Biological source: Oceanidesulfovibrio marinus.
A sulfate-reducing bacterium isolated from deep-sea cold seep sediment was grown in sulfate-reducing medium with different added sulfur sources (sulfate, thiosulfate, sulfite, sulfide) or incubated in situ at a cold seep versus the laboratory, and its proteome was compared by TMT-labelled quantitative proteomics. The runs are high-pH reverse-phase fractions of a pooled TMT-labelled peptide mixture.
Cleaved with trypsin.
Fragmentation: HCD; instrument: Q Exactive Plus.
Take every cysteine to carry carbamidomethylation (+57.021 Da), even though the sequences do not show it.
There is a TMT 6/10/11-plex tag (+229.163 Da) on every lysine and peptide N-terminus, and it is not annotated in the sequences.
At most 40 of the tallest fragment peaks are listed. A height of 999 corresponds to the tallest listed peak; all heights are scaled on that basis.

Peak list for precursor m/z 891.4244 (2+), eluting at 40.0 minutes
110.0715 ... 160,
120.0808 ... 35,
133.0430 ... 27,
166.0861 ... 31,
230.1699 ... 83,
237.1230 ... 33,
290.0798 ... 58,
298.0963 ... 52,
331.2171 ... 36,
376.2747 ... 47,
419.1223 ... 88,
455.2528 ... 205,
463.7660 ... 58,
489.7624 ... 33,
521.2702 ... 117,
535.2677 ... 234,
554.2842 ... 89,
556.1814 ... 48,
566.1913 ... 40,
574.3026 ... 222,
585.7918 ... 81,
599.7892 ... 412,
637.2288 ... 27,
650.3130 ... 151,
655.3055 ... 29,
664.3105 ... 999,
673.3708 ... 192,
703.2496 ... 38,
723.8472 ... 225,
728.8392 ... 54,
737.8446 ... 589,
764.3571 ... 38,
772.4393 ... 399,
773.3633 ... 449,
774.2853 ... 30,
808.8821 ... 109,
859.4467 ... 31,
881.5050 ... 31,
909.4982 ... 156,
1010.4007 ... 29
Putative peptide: TAGDVVHCEEFAAF [0.99]
Elemental formula: C76[13C]4H117N18[15N]O25S; Calculated monoisotopic mass: 1780.8293 Da; Precursor mass error: +2.8 ppm; Matched intensity: 84%; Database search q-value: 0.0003; Protein: FAD-binding FR-type domain-containing protein (E8L03_00745, A0ABX6NAA9); Species: Oceanidesulfovibrio marinus; Observed mass: 1780.834 Da; Specificity: one end was not made by the enzyme; Order not shown by the fragments: A2-D4
Identified fragments:
- 110.0715: imm H
- 120.0808: imm F
- 133.0430: imm C(cam)
- 166.0861: y1
- 230.1699: whole tag
- 237.1230: y2
- 290.0798: internal-CE
- 298.0963: internal-HC
- 331.2171: b1
- 419.1223: internal-CEE
- 455.2528: b7^2
- 535.2677: b8^2
- 556.1814: internal-HCEE
- 566.1913: internal-CEEF
- 574.3026: b4
- 599.7892: b9^2
- 655.3055: b10-H2O^2
- 664.3105: b10^2
- 673.3708: b5
- 728.8392: b11-H2O^2
- 737.8446: b11^2
- 764.3571: b12-H2O^2
- 772.4393: b6
- 773.3633: b12^2
- 808.8821: b13^2
- 881.5050: a7
- 909.4982: b7
- 1010.4007: y8